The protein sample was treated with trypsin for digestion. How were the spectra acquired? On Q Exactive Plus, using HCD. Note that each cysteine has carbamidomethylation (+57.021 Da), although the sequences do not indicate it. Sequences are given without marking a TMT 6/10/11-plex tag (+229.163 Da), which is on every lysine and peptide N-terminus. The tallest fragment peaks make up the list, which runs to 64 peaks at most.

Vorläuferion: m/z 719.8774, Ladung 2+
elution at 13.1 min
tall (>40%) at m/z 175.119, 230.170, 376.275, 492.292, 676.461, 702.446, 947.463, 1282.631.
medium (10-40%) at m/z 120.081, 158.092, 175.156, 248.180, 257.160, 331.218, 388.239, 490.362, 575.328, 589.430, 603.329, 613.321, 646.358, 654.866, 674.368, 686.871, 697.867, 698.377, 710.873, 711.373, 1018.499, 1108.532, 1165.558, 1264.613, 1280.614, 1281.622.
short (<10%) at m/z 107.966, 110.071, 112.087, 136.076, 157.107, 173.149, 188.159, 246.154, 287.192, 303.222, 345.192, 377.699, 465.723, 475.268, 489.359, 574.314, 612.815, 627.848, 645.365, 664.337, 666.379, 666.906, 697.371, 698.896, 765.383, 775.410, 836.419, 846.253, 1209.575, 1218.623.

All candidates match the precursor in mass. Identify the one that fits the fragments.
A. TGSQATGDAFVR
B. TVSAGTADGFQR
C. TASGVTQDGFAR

A, i.e. TGSQATGDAFVR.

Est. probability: 0.99
What each peak is:
112.087	Imm-R-NH3
120.081	Imm-F
157.107	y1-H2O
158.092	y1-NH3
175.119	y1
230.170	cleaved tag
257.160	y2-NH3
303.222	a1
331.218	b1
388.239	b2
475.268	b3
492.292	y4
603.329	b4
664.337	y6
674.368	b5
710.873	p-H2O++
711.373	p-NH3++
765.383	y7
775.410	b6
836.419	y8
947.463	b8
1018.499	b9
1108.532	y11
1165.558	b10
1264.613	b11